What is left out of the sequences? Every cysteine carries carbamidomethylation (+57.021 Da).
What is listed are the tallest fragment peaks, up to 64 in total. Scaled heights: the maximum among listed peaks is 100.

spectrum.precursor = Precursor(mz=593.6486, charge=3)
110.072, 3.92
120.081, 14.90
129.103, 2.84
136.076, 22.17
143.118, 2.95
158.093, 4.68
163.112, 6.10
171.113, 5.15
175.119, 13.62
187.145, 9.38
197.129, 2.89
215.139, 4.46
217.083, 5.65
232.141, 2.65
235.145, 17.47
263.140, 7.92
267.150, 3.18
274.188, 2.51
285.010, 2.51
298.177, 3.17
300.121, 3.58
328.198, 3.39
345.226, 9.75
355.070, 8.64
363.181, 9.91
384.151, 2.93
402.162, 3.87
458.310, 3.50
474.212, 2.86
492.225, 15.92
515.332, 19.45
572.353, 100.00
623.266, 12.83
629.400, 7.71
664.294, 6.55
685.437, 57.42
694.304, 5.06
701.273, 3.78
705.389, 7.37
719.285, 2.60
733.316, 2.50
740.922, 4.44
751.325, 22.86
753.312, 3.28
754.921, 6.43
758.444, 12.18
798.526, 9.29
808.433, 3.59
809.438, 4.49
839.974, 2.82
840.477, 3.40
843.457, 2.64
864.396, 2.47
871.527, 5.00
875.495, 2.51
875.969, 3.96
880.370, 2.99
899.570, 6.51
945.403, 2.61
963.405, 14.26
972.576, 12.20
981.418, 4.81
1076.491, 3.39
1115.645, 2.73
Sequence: VYSEGQSETILGGLGLR (prob. 99%)
Monoisotopic mass: 1777.9210 Da | Precursor error: +1.7 ppm | Share of listed intensity explained: 65% | Bonds covered: 11 of 16 | Observed mass: 1777.924 Da | Order taken from the database: V1-Y2, S3-Q6, G15-L16
Peak identities: immonium Y at 136.076, int(LG-28) at 143.118, y1-17 at 158.093, int(LG) at 171.113, y1 at 175.119, int(TI-28) at 187.145, int(TI-18) at 197.129, int(TI) at 215.139, int(SE) at 217.083, a2 at 235.145, b2 at 263.140, y3-17 at 328.198, y3 at 345.226, int(SEGQ) at 402.162, y4 at 458.310, y5 at 515.332, y6 at 572.353, b6 at 664.294, y7 at 685.437, b7-18 at 733.316, b7 at 751.325, y8 at 798.526, b8 at 880.370, y9 at 899.570, b9-18 at 963.405, b9 at 981.418, b10-18 at 1076.491, y11 at 1115.645

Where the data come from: This one is from Homo sapiens. Acquired with HCD fragmentation.